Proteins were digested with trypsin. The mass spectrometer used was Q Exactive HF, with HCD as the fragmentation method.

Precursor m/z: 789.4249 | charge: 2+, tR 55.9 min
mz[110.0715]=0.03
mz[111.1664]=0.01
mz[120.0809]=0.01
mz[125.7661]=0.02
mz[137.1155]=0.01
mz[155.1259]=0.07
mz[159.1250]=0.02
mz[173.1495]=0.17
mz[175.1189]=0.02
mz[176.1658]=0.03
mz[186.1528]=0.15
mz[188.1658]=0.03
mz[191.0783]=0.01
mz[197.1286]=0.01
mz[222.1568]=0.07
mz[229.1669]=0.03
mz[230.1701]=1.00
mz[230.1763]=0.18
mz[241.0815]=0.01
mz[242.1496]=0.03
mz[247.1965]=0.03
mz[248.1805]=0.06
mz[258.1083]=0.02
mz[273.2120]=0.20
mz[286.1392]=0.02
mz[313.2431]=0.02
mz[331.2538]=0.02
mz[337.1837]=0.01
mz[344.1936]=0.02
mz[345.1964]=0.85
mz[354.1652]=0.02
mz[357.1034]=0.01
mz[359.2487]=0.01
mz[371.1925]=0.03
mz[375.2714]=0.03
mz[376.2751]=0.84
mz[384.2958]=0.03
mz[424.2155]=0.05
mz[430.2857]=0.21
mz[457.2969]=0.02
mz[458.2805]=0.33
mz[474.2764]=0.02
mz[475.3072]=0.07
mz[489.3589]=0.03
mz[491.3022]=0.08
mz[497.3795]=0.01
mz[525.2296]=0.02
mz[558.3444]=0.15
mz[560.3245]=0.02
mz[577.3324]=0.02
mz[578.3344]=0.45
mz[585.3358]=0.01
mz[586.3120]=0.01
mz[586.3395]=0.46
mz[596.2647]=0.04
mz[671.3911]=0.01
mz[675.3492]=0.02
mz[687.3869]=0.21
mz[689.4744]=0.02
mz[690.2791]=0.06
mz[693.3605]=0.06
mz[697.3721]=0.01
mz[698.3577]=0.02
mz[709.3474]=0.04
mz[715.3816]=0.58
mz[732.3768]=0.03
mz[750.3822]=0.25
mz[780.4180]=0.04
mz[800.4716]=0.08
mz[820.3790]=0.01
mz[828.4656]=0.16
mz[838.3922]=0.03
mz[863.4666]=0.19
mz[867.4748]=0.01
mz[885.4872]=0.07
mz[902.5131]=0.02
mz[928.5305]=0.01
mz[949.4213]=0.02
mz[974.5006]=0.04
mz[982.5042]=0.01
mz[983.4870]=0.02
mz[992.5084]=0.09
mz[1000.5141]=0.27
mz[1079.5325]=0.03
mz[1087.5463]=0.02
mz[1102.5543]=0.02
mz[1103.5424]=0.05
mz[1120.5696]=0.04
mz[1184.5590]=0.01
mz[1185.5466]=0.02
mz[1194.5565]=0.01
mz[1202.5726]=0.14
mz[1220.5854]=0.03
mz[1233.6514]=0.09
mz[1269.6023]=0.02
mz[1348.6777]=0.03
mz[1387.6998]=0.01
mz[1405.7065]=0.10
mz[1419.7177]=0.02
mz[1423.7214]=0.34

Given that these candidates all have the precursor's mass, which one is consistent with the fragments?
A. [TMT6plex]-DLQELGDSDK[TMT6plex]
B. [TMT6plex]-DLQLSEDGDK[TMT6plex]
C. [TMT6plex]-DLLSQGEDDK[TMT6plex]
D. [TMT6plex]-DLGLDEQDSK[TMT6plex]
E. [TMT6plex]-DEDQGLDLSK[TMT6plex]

Choice A, [TMT6plex]-DLQELGDSDK[TMT6plex]. Matching b and y ions: 18 for A, 10 for B, 8 for C, 8 for D and 4 for E.

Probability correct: 99%
Ions assigned:
376.2751	y1
491.3022	y2
578.3344	y3
693.3605	y4
750.3822	y5
863.4666	y6
992.5084	y7
1120.5696	y8
1233.6514	y9
345.1964	b1
458.2805	b2
586.3395	b3
715.3816	b4
828.4656	b5
885.4872	b6
1000.5141	b7
1087.5463	b8
1202.5726	b9
359.2487	y1-NH3
474.2764	y2-NH3
560.3245	y3-H2O
675.3492	y4-H2O
732.3768	y5-H2O
974.5006	y7-H2O
1102.5543	y8-H2O
1103.5424	y8-NH3
697.3721	b4-H2O
698.3577	b4-NH3
867.4748	b6-H2O
982.5042	b7-H2O
983.4870	b7-NH3
1184.5590	b9-H2O
1185.5466	b9-NH3
430.2857	a2
558.3444	a3
687.3869	a4
800.4716	a5
780.4180	parent-H2O²⁺
242.1496	int(LQ)
258.1083	int(QE)
286.1392	int(LGD)
371.1925	int(LQE)
230.1701	cleaved tag